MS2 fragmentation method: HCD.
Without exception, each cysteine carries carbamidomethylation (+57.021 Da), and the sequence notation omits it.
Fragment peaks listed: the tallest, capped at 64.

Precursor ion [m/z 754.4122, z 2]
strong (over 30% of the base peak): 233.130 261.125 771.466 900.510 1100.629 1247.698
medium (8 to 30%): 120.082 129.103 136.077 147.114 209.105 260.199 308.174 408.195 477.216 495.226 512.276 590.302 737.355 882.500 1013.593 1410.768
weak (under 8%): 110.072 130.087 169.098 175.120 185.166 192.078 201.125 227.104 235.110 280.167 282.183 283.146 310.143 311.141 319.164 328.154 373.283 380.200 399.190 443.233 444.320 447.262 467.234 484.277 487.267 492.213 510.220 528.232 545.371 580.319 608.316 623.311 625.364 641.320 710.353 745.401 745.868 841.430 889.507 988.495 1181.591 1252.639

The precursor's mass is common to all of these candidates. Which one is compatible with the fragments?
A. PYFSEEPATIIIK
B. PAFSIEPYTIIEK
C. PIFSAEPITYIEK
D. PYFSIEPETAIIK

Best fit: D
Number of matched b and y ions: 10 for A, 3 for B, 2 for C and 16 for D.

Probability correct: 99%
Assignments: 233.130: a2, 261.125: b2, 771.466: y7, 1247.698: y11, 1100.629: y10, 900.510: y8, 408.195: b3, 477.216: b4-H2O, 1013.593: y9, 495.226: b4, 136.077: imm. Y, 512.276: int PETAI, 737.355: b6, 120.082: imm. F, 147.114: y1, 129.103: y1-H2O, 260.199: y2, 882.500: y8-H2O, 590.302: b5-H2O, 1410.768: y12, 399.190: int PETA, 545.371: y5, 283.146: int YF-CO, 625.364: int PETAII, 580.319: a5, 130.087: y1-NH3, 373.283: y3, 311.141: int YF, 745.401: p-H2O++, 444.320: y4, 227.104: int EP, 201.125: int SI, 328.154: int PET, 310.143: int PET-H2O, 467.234: a4, 608.316: b5, 235.110: int FS, 380.200: a3